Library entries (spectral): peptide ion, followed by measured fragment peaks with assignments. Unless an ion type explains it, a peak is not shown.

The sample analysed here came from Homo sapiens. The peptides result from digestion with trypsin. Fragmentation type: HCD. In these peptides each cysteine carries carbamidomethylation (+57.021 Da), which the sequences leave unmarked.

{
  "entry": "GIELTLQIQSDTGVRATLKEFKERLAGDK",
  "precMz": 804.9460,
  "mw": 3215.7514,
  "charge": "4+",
  "peak_mz": [129.103,143.118,147.113,171.113,187.144,197.129,214.155,215.140,225.124,242.150,243.135,300.156,319.162,343.198,413.241,496.278,514.288,532.299,609.363,659.383,673.718,741.069,783.758,788.427,821.453,864.138,901.834,916.527,935.517,973.218,1001.566,1010.065,1010.570,1016.229,1063.592,1111.101,1166.129,1166.624,1175.135,1192.635,1222.668,1231.681],
  "rel": [13,100,7,60,22,20,10,29,20,31,12,41,8,14,10,17,14,10,11,9,16,15,28,11,46,33,27,7,31,13,8,27,42,8,13,28,10,19,20,9,9,23],
  "ion": ["y_1-H2O","a_2","y_1","b_2","internal LT-CO","internal LT-H2O","internal LQ-CO","internal LT","internal IE-H2O","internal LQ","internal IE","b_3","y_3","internal TLQ","b_4","b_5-H2O","b_5","y_9^2+","b_6-H2O","y_6","y_18^3+","y_20^3+","y_21^3+","y_7","y_22^3+","y_23^3+","y_24^3+","y_8","y_25^3+","y_26^3+","y_18-NH3^2+","y_18^2+","y_18^2+ 13C","y_27^3+","y_9","y_20^2+","y_21-H2O^2+","y_21-NH3^2+","y_21^2+","y_10","y_22-H2O^2+","y_22^2+"]
}
Estimated probability: 99%

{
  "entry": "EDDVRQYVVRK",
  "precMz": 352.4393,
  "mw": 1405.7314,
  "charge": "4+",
  "peak_mz": [101.071,102.055,129.102,130.086,136.075,147.112,227.065,303.214,316.860,349.883,402.281,466.275,474.787,501.350,524.321,547.298,664.407],
  "rel": [9,11,60,40,85,67,12,12,14,15,100,12,36,29,11,9,11],
  "ion": ["imm. Q","a_1","y_1-H2O","y_1-NH3","imm. Y","y_1","b_2-H2O","y_2","y_7^3+","y_8^3+","y_3","y_7-NH3^2+","y_7^2+","y_4","y_8^2+","internal VRQY","y_5"]
}
Estimated probability: 99%

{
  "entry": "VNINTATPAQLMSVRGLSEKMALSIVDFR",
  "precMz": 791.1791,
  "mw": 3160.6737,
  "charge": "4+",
  "peak_mz": [120.081,169.097,173.091,175.119,186.123,197.092,200.139,214.118,216.097,228.134,287.133,297.155,322.187,327.202,329.180,388.183,536.279,590.325,613.325,649.370,736.397,816.774,849.481,850.461,874.136,907.818,908.145,920.523,945.838,954.511,1020.027,1051.553,1067.559,1076.576,1121.588,1140.606,1176.128,1179.640,1180.653,1224.662,1275.183,1310.693],
  "rel": [5,14,6,9,6,12,14,98,18,14,6,11,100,12,6,9,6,7,6,11,28,50,19,29,9,8,16,22,10,9,9,18,6,13,6,11,7,6,7,54,11,6],
  "ion": ["imm. F","internal PA","internal TA","y_1","a_2","b_2-NH3","internal NI-CO","b_2","internal NT","internal NI","internal NTA","internal PAQ","y_2","b_3","internal INT","internal NTAT","y_4","y_10^2+","b_6","y_5","y_6","y_22^3+","y_7","y_23^3+","y_24^3+","y_25^3+","y_25^3+ 13C","y_8","y_26^3+","y_17^2+","y_18^2+","y_9","y_19-H2O^2+","y_19^2+","b_21^2+","y_20^2+","y_21^2+","y_10","y_10 13C","y_22^2+","y_23^2+","y_24^2+"]
}
Estimated probability: 99%

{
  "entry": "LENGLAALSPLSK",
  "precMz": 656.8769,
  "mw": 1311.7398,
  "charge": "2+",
  "peak_mz": [102.054,129.102,130.086,143.117,147.113,171.112,172.071,183.149,185.091,201.123,211.143,215.139,234.144,243.132,256.164,285.154,396.190,397.170,414.196,444.280,510.251,531.311,644.394,715.432,786.470,899.548,956.562,1070.620],
  "rel": [5,14,6,18,14,23,8,6,23,6,5,56,6,33,15,25,6,4,8,50,5,37,18,58,100,8,20,29],
  "ion": ["imm. E","y_1-H2O","y_1-NH3","internal GL-CO","y_1","internal GL","internal NG","internal PL-CO","internal SP","internal LS","internal PL","a_2","y_2","b_2","internal LAA","internal NGL","b_4-H2O","b_4-NH3","b_4","y_4","b_5-NH3","y_5","y_6","y_7","y_8","y_9","y_10","y_11"]
}
Estimated probability: 99%